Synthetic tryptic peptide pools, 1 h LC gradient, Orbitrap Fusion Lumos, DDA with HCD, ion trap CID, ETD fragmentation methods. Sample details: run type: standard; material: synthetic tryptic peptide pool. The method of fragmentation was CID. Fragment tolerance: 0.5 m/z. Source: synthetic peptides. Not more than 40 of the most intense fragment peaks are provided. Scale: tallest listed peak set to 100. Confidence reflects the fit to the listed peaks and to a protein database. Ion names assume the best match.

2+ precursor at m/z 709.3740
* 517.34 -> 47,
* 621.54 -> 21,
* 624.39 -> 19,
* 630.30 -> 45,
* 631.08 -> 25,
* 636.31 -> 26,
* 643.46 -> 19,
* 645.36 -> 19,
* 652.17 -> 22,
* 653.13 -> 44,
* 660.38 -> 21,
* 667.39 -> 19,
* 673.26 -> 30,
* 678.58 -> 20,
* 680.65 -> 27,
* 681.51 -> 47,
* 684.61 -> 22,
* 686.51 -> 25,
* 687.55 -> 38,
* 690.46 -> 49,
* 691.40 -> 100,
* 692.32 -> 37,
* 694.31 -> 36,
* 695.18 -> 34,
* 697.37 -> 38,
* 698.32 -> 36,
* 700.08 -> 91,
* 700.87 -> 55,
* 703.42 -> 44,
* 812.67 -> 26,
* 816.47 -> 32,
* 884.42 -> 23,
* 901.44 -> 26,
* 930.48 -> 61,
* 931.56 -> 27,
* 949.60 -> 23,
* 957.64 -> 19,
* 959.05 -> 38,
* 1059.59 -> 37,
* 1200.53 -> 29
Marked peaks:
* 517.34 = y5
* 703.42 = y6 +W
* 816.47 = y7 +L
* 930.48 = y8 +N
* 1059.59 = y9 +E
* 630.30 = y11^2+ +AE
* 901.44 = b8
* 1200.53 = b11 +SLV
* 884.42 = b8-NH3
* 700.08 = prec-H2O^2+
* 931.56 = y8 isotope
Sequence: SAAEENLWSLVAK (confidence 99%)
Modifications: none; Chemical formula: C63H100N16O21; Calculated monoisotopic mass: 1416.7249 Da; Error: +6.0 ppm; Intensity explained: 33%; Bond coverage: 7 of 12; Measured neutral mass: 1416.733 Da; Order not fixed by the main ion series: S1-A2, A3-E4, S9-V11, A12-K13